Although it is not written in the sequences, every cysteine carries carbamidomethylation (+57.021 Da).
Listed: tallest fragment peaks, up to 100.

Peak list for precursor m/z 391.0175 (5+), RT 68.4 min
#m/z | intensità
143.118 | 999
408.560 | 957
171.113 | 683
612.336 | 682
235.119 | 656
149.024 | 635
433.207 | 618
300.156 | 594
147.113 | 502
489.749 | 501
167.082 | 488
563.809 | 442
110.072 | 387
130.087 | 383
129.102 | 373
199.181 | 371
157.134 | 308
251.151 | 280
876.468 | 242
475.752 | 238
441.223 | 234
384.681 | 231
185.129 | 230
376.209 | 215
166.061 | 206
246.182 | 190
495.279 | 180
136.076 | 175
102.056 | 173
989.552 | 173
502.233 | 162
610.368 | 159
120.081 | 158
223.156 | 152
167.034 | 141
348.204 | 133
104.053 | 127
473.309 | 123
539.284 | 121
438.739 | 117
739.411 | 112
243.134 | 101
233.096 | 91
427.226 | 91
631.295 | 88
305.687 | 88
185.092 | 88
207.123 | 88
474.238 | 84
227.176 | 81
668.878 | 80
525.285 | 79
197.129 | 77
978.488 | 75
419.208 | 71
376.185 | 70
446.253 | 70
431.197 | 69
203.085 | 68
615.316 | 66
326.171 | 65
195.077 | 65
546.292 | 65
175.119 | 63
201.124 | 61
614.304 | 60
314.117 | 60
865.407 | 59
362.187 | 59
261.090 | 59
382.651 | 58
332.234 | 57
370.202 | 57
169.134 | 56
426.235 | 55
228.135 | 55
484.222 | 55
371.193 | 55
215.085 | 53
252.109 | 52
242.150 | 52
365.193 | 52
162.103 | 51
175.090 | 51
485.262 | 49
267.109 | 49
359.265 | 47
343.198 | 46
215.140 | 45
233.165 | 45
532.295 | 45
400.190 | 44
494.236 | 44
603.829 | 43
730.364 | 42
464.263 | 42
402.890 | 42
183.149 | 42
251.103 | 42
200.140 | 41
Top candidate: GLEMALLPHLHEHNLVK
Confidence: very strong
Mods: none; Elemental formula: C88H143N25O23S; Error: +0.1 ppm; Intensity explained: 67%; Bonds covered: 15 of 16; Organism: Homo sapiens; Residues whose order the peaks leave open: G1-L2
Fragment assignments: 102.06 [immonium E], 104.05 [immonium M], 110.07 [immonium H], 129.10 [y1-H2O], 130.09 [y1-NH3], 143.12 [a2], 147.11 [y1], 157.13 [internal-AL-CO], 171.11 [b2], 175.09 [internal-MA-CO], 185.13 [internal-AL], 199.18 [internal-LL-CO], 200.14 [internal-NL-CO], 203.09 [internal-MA], 207.12 [internal-PH-CO], 215.14 [internal-LE-CO], 223.16 [internal-HL-CO], 227.18 [internal-LL], 228.14 [internal-NL], 233.10 [internal-EM-CO], 235.12 [internal-PH], 243.13 [internal-LE], 246.18 [y2], 251.15 [internal-HL], 252.11 [internal-HN], 261.09 [internal-EM], 267.11 [internal-HE], 300.16 [b3], 305.69 [y5^2+], 348.20 [internal-LPH], 359.27 [y3], 365.19 [internal-HNL], 376.21 [y9^3+], 408.56 [y10^3+], 431.20 [b4], 438.74 [y7^2+], 446.25 [y11^3+], 464.26 [internal-HNLV], 473.31 [y4], 474.24 [a5], 484.22 [b5-H2O], 485.26 [internal-PHLH], 494.24 [internal-EHNL], 495.28 [y8^2+], 502.23 [b5], 563.81 [y9^2+], 610.37 [y5], 612.34 [y10^2+], 614.30 [internal-PHLHE], 615.32 [b6], 668.88 [y11^2+], 739.41 [y6], 876.47 [y7], 989.55 [y8]

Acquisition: Sample origin: Homo sapiens. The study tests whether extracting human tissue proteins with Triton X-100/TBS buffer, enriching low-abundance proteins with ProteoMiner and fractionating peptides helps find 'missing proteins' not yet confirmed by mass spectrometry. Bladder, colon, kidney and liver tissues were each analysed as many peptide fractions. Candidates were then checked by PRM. Conditions of this sample: material: bladder tissue; method: LC-MS/MS, Q Exactive HF. Proteins were proteolysed with trypsin. Fragmented using HCD.